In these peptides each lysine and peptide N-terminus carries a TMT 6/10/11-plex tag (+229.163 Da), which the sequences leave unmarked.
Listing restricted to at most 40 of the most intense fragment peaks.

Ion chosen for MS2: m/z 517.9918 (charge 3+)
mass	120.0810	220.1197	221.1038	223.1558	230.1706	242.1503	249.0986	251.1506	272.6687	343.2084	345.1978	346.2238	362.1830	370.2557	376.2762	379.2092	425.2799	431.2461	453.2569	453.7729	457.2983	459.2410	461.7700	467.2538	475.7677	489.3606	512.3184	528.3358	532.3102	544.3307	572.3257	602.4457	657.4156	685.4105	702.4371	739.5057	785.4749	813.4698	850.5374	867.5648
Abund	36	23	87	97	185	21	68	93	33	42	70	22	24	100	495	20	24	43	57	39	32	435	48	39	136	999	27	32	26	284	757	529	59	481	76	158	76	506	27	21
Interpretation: DNILQHLLK
Probability correct: 0.99
Mods: only the fixed ones; Molecular formula: C65[13C]8H124N16[15N]2O18; Theoretical neutral mass: 1550.9550 Da; Bonds covered: 8 of 8; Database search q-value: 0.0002; Measured neutral mass: 1550.954 Da
Fragment annotation: 376.2762 is y1, 489.3606 is y2, 602.4457 is y3, 739.5057 is y4, 370.2557 is y4^2+, 867.5648 is y5, 345.1978 is b1, 459.2410 is b2, 572.3257 is b3, 685.4105 is b4, 813.4698 is b5, 475.7677 is b6^2+, 532.3102 is b7^2+, 850.5374 is y5-NH3, 467.2538 is b6-NH3^2+, 431.2461 is a2, 544.3307 is a3, 657.4156 is a4, 785.4749 is a5, 512.3184 is precursor-NH3^3+, 223.1558 is internal-HL-CO, 242.1503 is internal-LQ, 251.1506 is internal-HL, 379.2092 is internal-LQH, 230.1706 is cleaved tag

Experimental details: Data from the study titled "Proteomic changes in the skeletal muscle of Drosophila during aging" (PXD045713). The material is from Drosophila melanogaster. Recorded for this sample: run type: fraction series; strain: w1118; material: thorax (skeletal muscle), male; mixed conditions: age 1 week and 8 weeks; fraction: 8. Proteolysis was carried out with trypsin. Which instrument and fragmentation? Orbitrap Fusion and HCD.